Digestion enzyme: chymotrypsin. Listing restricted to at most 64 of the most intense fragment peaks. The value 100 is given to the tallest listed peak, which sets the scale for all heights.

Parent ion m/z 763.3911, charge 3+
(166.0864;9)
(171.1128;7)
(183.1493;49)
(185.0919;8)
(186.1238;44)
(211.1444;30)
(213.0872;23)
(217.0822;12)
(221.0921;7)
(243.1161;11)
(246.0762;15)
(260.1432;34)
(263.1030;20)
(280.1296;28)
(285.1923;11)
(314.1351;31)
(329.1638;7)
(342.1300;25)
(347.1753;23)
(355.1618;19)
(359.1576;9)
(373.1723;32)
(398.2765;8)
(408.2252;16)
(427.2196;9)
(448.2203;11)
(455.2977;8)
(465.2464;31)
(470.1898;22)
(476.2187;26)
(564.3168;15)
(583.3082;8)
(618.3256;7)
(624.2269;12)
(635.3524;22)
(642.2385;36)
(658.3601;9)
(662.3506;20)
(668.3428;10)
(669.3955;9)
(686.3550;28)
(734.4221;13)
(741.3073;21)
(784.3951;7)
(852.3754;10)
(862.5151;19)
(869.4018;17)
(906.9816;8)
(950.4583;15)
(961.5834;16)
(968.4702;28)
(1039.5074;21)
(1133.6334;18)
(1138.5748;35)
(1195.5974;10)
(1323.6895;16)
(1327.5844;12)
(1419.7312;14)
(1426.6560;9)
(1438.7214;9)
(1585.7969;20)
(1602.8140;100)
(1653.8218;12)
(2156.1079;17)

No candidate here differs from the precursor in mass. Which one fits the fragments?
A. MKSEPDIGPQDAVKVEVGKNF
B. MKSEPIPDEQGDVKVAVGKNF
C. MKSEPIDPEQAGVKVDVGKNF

B

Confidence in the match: 0.99
Assigned peaks:
* 166.0864 = y1
* 280.1296 = y2
* 408.2252 = y3
* 465.2464 = y4
* 564.3168 = y5
* 635.3524 = y6
* 734.4221 = y7
* 862.5151 = y8
* 961.5834 = y9
* 1133.6334 = y11
* 1602.8140 = y15
* 906.9816 = y17^2
* 260.1432 = b2
* 347.1753 = b3
* 476.2187 = b4
* 686.3550 = b6
* 1327.5844 = b12
* 1426.6560 = b13
* 1653.8218 = b15
* 263.1030 = y2-17
* 448.2203 = y4-17
* 618.3256 = y6-17
* 1585.7969 = y15-17
* 243.1161 = b2-17
* 329.1638 = b3-18
* 668.3428 = b6-18
* 658.3601 = a6
* 171.1128 = internal VA
* 183.1493 = internal PI-28
* 185.0919 = internal PD-28
* 186.1238 = internal GK
* 211.1444 = internal PI
* 213.0872 = internal PD
* 217.0822 = internal SE
* 285.1923 = internal VGK
* 314.1351 = internal SEP
* 342.1300 = internal PDE
* 398.2765 = internal VKVA
* 427.2196 = internal SEPI
* 470.1898 = internal PDEQ
* 642.2385 = internal PDEQGD